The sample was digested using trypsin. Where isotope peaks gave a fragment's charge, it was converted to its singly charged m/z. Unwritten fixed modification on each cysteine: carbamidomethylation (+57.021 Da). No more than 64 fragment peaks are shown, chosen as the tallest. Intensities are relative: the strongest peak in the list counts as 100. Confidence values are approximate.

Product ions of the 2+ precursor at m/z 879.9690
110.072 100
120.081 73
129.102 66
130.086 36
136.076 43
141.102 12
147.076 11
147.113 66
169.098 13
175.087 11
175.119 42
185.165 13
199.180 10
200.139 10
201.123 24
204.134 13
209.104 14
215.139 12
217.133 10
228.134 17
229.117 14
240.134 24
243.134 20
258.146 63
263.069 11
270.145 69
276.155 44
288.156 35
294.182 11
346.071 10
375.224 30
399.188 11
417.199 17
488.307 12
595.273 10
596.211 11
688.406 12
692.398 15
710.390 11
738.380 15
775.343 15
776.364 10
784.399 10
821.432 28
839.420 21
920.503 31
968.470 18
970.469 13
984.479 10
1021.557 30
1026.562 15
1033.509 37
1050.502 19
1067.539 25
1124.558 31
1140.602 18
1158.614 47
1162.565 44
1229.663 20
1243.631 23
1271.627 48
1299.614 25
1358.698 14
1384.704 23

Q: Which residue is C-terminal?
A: Residue: lysine (K).

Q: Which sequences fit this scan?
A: SSILEAHTVEGFLVEK
Confidence: 99%

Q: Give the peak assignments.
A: 110.072 Imm-H, 120.081 Imm-F, 270.145 b3-H2O, 147.113 y1, 129.102 y1-H2O, 258.146 y2-H2O, 1271.627 b12, 1158.614 y10, 276.155 y2, 130.086 y1-NH3, 288.156 b3, 920.503 y8, 1124.558 b11, 1021.557 y9, 375.224 y3, 821.432 y7, 1067.539 b10, 201.123 internal SI, 1243.631 a12, 1384.704 b13, 839.420 b8, 243.134 internal LE, 1229.663 y11, 1140.602 y10-H2O, 692.398 y6, 738.380 b7, 1358.698 y12, 209.104 internal AH, 229.117 internal VE, 215.139 internal LE-CO, 488.307 y4, 147.076 a2

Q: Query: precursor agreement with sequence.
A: Using the theoretical m/z of 879.9673, one obtains an error of +2.0 ppm.

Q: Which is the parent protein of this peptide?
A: LOW QUALITY PROTEIN: rootletin-like (LOC118265867, A0A9R0CZM8, Spodoptera frugiperda), residues 50 to 65 (other genes whose proteins hold it: 1).

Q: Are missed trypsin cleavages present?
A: Count: 0.